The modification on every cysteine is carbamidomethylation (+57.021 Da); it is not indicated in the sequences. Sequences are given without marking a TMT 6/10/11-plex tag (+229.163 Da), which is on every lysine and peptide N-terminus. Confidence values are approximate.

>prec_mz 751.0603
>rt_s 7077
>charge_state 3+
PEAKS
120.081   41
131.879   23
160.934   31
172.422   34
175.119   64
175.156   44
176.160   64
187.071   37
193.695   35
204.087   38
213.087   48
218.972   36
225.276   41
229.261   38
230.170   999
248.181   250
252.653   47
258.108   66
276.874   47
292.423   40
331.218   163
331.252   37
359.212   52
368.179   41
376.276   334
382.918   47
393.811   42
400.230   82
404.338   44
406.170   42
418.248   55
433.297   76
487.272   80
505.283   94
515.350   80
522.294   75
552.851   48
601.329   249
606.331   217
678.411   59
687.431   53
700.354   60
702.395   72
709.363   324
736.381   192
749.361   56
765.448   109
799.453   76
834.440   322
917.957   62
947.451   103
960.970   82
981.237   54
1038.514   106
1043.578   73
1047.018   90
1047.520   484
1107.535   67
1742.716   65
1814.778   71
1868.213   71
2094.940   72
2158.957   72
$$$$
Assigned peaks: 376.276 y1, 1043.578 y6, 522.294 y6²⁺, 601.329 y8²⁺, 709.363 y10²⁺, 960.970 y15²⁺, 331.218 b1, 418.248 b2, 505.283 b3, 606.331 b4, 834.440 b6, 1107.535 b9, 515.350 y2-NH3, 678.411 y3-NH3, 765.448 y4-NH3, 700.354 y10-H2O²⁺, 487.272 b3-H2O, 120.081 Imm-F, 230.170 cleaved tag
Candidates:
#1 TSSTLDSEGTFNSYRK 99%
Modifications: only the fixed ones
Chemical formula: C91[13C]8H157N23[15N]2O34
Theoretical neutral mass: 2250.1534 Da
Error: +2.5 ppm
Explained intensity: 52%
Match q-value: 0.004
Protein match: TBC1 domain family member 5 (TBC1D5, Q92609)
Position in protein: 42-57
Protein's organism: Homo sapiens
Measured neutral mass: 2250.159 Da
Residues the ladder does not order: L5-D6, S7-E8, F11-R15

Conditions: Species: Homo sapiens. Sample details: material: lung tissue; clinical group: never-smoker lung adenocarcinoma without EGFR or ALK alteration; extract: tryptic peptides, high-pH reversed-phase fraction, global proteome; fraction: 16. The proteins had been digested by trypsin. MS/MS on Q Exactive, fragmentation by HCD.